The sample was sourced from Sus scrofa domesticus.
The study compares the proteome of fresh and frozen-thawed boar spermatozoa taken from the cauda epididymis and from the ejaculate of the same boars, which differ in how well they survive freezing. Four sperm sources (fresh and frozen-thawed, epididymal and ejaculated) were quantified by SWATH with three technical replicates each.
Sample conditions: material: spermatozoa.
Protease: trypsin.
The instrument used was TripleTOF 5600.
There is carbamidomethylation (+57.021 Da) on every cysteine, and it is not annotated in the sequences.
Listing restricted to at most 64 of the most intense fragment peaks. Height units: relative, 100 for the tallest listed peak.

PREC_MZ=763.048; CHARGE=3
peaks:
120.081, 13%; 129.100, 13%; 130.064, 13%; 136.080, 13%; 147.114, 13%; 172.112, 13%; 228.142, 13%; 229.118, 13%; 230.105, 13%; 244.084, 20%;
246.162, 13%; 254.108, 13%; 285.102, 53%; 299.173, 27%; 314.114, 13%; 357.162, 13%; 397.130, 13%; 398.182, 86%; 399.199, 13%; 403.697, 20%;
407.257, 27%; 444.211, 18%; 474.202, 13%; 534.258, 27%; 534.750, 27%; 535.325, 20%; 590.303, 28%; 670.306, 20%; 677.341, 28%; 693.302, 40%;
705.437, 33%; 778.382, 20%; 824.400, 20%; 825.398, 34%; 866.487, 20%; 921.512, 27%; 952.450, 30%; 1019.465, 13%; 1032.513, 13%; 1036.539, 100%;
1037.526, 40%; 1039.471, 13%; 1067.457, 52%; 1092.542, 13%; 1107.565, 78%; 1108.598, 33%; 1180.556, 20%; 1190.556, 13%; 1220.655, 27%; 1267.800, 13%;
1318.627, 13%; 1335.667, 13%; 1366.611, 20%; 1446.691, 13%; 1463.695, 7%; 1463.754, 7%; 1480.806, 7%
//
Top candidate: M[Oxidation]HIPESLQDLADSEAVQFLK (secure, 99%)
Chemical formula: C100H159N25O34S
Theoretical neutral mass: 2286.1202 Da
Intensity explained: 54%
Bond coverage: 11 of 19
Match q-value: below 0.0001
Assignments: 147.114 (y1) | 535.325 (y4) | 705.437 (y6) | 921.512 (y8) | 1036.539 (y9) | 1107.565 (y10) | 1220.655 (y11) | 1335.667 (y12) | 1463.754 (y13) | 285.102 (b2) | 398.182 (b3) | 824.400 (b7) | 952.450 (b8) | 1180.556 (b10) | 1366.611 (b12) | 1318.627 (y12-NH3) | 1446.691 (y13-NH3) | 693.302 (b6-H2O) | 403.697 (b7-H2O^2) | 229.118 (internal DL) | 299.173 (internal AVQ) | 444.211 (internal SLQD) | 670.306 (internal PESLQD) | 120.081 (Imm-F)